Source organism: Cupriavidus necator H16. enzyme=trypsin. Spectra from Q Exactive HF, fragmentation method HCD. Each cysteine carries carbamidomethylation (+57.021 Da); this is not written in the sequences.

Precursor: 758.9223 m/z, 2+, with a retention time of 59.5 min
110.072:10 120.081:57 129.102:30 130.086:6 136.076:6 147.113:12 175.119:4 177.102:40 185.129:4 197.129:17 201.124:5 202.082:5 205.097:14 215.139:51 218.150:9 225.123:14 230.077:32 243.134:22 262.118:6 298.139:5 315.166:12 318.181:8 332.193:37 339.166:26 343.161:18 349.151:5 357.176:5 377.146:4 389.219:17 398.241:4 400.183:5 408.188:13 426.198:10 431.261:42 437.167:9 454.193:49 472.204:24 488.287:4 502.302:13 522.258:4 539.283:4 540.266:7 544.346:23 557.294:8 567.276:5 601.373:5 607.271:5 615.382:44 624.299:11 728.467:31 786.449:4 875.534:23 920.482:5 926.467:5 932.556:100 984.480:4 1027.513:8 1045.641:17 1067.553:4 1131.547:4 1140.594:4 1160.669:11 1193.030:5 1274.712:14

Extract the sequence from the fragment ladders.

A neutral mass of 1515.830 Da follows from the precursor at m/z 758.9223 with charge 2+.

y series, C-terminal end first, starting from the mass of water plus a proton (19.018):
y1 147.113: +128.095 = K
y2 218.150: +71.037 = A
y3 332.193: +114.043 = N
y4 431.261: +99.068 = V
y5 544.346: +113.085 = L/I
y6 615.382: +71.036 = A
y7 728.467: +113.085 = L/I
y8 875.534: +147.067 = F
y9 932.556: +57.022 = G
y10 1045.641: +113.085 = L/I
y11 1160.669: +115.028 = D
y12 1274.712: +114.043 = N
Remaining mass between the last y ion and MH+: 242.13 = a gap, perhaps E + L/I, or K + N

For the b series, read from the N-terminus and start from a proton (1.007):
b2 243.134: +242.127 = a gap, perhaps E + L/I, or K + N
b3 357.176: +114.042 = N
b4 472.204: +115.028 = D

So far the sequence reads {242.127}NDLGFLALVNAK, with masses in place of the unread parts. Mass does not tell L from I, so L stands for either.

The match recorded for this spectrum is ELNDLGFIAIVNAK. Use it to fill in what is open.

242.127 = EL (calculated 242.127)
Whole peptide: calculated 1515.830 Da, measured 1515.830.

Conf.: 99%
Peak annotations: 120.081: imm F | 129.102: y(1)-H2O | 130.086: y(1)-NH3 | 147.113: y(1) | 177.102: int GF-CO | 185.129: int IA | 201.124: y(2)-NH3 | 202.082: int ND-CO | 205.097: int GF | 215.139: a(2) | 218.150: y(2) | 225.123: b(2)-H2O | 230.077: int ND | 243.134: b(2) | 315.166: y(3)-NH3 | 318.181: int LGF | 332.193: y(3) | 339.166: b(3)-H2O | 343.161: int LND | 357.176: b(3) | 389.219: int GFIA | 398.241: int AIVN | 400.183: int NDLG | 431.261: y(4) | 454.193: b(4)-H2O | 472.204: b(4) | 544.346: y(5) | 567.276: b(5)-H2O | 615.382: y(6) | 624.299: b(6)-H2O | 728.467: y(7) | 875.534: y(8) | 932.556: y(9) | 1045.641: y(10) | 1160.669: y(11) | 1274.712: y(12)